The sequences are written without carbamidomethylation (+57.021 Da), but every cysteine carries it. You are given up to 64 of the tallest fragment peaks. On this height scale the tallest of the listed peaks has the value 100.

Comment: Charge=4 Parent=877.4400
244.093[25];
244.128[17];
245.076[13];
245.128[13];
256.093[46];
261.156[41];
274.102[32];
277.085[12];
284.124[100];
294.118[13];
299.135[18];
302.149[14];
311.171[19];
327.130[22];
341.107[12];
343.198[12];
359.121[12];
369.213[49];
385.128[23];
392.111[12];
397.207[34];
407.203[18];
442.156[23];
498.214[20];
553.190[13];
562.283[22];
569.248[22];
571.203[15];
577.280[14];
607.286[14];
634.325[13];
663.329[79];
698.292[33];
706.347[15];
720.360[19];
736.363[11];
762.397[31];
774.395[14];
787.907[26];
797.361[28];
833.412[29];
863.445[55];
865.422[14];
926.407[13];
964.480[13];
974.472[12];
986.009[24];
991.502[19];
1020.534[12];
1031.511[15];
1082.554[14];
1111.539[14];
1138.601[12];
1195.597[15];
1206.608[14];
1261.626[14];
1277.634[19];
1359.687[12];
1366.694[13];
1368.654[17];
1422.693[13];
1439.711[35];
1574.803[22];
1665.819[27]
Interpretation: GDTANEIGQVLHFENVKDVPFGFQTVTSDVNK at M+1
Posterior probability: 80%
Competing matches: GDTANEIGQVLHFEN[+0.9840]VKDVPFGFQTVTSDVNK, probability 5%; another sequence or form, probability 15%
Either deamidation, or the instrument picked a heavier isotope.
Protein match: Serpin B5 (SERPINB5, P36952); Precursor neutral mass: 3505.731 Da (M+1 peak)
Annotated peaks, taking the likeliest candidate: 261.156: y2 | 562.283: y5 | 663.329: y6 | 762.397: y7 | 863.445: y8 | 991.502: y9 | 1195.597: y11 | 1439.711: y13 | 720.360: y13²⁺ | 274.102: b3 | 244.128: y2-NH3 | 343.198: y3-NH3 | 974.472: y9-NH3 | 1422.693: y13-NH3 | 256.093: b3-H2O | 327.130: b4-H2O | 442.156: b5-NH3 | 571.203: b6-NH3 | 302.149: int PFG

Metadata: The analysed material came from Homo sapiens. Sample conditions: material: lung tissue; clinical group: lung squamous cell carcinoma tumor; method: label-free LC-MS/MS, Q Exactive, basic reversed-phase fractionation; fraction: bRPLC fraction 07. Peptides were produced with trypsin as the protease. Fragmentation used: HCD.